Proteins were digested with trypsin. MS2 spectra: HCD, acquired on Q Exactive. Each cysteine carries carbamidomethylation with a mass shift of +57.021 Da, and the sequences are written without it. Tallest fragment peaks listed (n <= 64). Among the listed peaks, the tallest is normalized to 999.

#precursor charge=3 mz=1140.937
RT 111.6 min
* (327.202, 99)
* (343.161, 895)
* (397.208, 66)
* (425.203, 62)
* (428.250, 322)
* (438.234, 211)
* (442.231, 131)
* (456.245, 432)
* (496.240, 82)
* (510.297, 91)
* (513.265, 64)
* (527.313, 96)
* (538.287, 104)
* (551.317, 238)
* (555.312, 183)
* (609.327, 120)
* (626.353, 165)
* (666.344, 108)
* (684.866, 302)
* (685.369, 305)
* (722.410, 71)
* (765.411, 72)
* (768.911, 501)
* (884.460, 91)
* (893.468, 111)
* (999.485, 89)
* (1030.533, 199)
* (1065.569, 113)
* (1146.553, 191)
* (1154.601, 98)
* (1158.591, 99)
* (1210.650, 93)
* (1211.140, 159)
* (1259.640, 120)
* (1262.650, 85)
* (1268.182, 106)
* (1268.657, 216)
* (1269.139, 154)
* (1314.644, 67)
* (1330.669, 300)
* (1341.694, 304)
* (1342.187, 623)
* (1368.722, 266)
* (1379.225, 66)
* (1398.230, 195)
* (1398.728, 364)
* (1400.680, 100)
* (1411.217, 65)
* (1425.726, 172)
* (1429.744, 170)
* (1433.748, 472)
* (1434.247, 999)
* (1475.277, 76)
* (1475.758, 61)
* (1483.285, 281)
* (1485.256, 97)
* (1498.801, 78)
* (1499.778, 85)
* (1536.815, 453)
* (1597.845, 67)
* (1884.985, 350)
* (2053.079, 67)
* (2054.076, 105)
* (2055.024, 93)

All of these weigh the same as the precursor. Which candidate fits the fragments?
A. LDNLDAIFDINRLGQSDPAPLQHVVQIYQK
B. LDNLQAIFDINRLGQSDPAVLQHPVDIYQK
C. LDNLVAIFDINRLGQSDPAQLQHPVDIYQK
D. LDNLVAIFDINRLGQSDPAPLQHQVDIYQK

Best fit: D
b and y ion matches: 7 for A, 8 for B, 19 for C and 22 for D.

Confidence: very strong
What each peak is: y3 = 438.234, y4 = 551.317, y5 = 666.344, y6 = 765.411, y7 = 893.468, y8 = 1030.533, y9 = 1158.591, y11 = 1368.722, y11(2+) = 684.866, y13 = 1536.815, y13(2+) = 768.911, y21(2+) = 1210.650, y23(2+) = 1341.694, y24(2+) = 1398.230, y25(2+) = 1433.748, y26(2+) = 1483.285, b3 = 343.161, b4 = 456.245, b5 = 555.312, b6 = 626.353, b17 = 1884.985, b19 = 2053.079, y22-NH3(2+) = 1259.640, b5-NH3 = 538.287, b6-NH3 = 609.327, b7-NH3 = 722.410, a4 = 428.250, NLV internal = 327.202, DNLV internal = 442.231, y11(2+)+i = 685.369, y23(2+)+i = 1342.187, y24(2+)+i = 1398.728, y25(2+)+i = 1434.247, b19+i = 2054.076